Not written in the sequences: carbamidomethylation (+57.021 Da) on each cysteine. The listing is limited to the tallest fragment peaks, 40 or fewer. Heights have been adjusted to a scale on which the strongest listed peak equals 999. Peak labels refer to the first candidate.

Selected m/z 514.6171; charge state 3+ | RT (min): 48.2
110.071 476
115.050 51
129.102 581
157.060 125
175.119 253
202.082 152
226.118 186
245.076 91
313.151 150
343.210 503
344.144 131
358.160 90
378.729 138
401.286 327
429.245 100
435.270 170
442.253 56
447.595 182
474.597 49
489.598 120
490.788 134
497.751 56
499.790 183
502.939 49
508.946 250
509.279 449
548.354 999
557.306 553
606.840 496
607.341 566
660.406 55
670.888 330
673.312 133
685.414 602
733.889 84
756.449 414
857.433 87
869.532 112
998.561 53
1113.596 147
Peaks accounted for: 548.354 (y4); 685.414 (y5); 607.341 (y10++ isotope); 557.306 (y9++); 343.210 (y5++); 606.840 (y10++); 110.071 (imm H); 509.279 (precursor-NH3+++ isotope); 756.449 (y6); 670.888 (y11++); 401.286 (y3); 175.119 (y1); 508.946 (precursor-NH3+++); 499.790 (y8++); 447.595 (y11+++); 435.270 (y7++); 202.082 (b2); 313.151 (b3-NH3); 1113.596 (y9); 378.729 (y6++); 490.788 (y8-H2O++); 673.312 (b6); 344.144 (VDE internal); 869.532 (y7); 429.245 (b4); 245.076 (DE internal); 358.160 (DEL internal); 857.433 (b8); 497.751 (b9++)
Assignment: SNKVDELAHFLLR
Match probability: 99%
Modified residues: none
Molecular formula: C69H112N20O20
Theoretical neutral mass: 1540.8362 Da
Error: -4.3 ppm
Cleavages seen: 10 of 12
Source protein: Melanoma-associated antigen 4 (MAGEA4, P43358)
Residues the ladder does not order: S1-N2

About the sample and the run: Sample: Homo sapiens. Precursors were fragmented using HCD.